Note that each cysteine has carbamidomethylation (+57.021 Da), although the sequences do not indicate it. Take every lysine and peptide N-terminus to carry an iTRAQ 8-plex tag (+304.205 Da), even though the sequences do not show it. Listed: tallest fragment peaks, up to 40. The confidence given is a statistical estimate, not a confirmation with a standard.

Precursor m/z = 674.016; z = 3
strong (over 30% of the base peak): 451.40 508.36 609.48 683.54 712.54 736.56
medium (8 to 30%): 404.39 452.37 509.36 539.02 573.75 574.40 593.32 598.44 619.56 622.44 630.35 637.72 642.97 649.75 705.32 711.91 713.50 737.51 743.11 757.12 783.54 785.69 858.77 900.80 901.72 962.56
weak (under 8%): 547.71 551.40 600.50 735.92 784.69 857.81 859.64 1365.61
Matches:
- VFANPEDCAGFGK (confidence 99%)
PTMs: only the fixed ones
Source protein: Microsomal glutathione S-transferase 1 (Mgst1, P08011)
Location: 43-55
Stretches of unproven order: P5-E6, D7-C8
Peak identities: 404.39 -> b1, 451.40 -> y1, 452.37 -> y1 isotope, 508.36 -> y2, 509.36 -> y2 isotope, 551.40 -> b2, 619.56 -> b8^2+, 622.44 -> b3, 642.97 -> y9^2+, 683.54 -> b10^2+, 712.54 -> y4, 713.50 -> y4 isotope, 736.56 -> b4, 737.51 -> b4 isotope, 757.12 -> b11^2+, 783.54 -> y5, 785.69 -> b12^2+, 962.56 -> b6, 1365.61 -> b10

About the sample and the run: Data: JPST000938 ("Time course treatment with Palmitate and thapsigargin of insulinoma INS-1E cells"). In terms of species, the sample is from Rattus rattus. Proteins were cut into peptides with trypsin. Data were collected with CID fragmentation on LTQ Orbitrap Velos. Fragment m/z values are accurate only to about 0.5.